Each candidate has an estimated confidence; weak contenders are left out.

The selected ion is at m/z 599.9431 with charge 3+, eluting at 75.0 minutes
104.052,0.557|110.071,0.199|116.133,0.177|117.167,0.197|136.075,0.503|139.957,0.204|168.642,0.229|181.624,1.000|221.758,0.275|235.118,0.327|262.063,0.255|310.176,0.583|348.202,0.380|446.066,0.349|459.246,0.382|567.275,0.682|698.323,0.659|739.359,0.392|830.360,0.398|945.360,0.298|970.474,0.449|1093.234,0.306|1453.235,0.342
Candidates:
1) LPHIYETDMMEQYK	0.90
Mods: none
Calculated monoisotopic mass: 1796.8113 Da
Explained intensity: 39%
Bonds covered: 4 of 13
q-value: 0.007
Neutral mass: 1796.807 Da
Order not fixed by the main ion series: L1-H3, I4-M9, E11-Q12, Y13-K14
Peak labels:
m/z 310.176: y2
m/z 567.275: y4
m/z 698.323: y5
m/z 348.202: b3
m/z 104.052: imm M
m/z 110.071: imm H
m/z 136.075: imm Y

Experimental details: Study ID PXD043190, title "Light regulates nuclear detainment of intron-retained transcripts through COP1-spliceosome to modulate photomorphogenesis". Species: Arabidopsis thaliana. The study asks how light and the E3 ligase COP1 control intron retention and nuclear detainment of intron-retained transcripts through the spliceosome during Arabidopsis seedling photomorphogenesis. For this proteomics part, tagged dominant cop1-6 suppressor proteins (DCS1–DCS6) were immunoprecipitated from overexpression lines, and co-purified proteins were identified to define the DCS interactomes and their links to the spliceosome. Experimental condition: genotype: DCS2 overexpression (YFP tag); treatment: immunoprecipitation bait DCS2 (YFP tag). Enzyme used for proteolysis: trypsin. These are HCD spectra acquired on Orbitrap Fusion.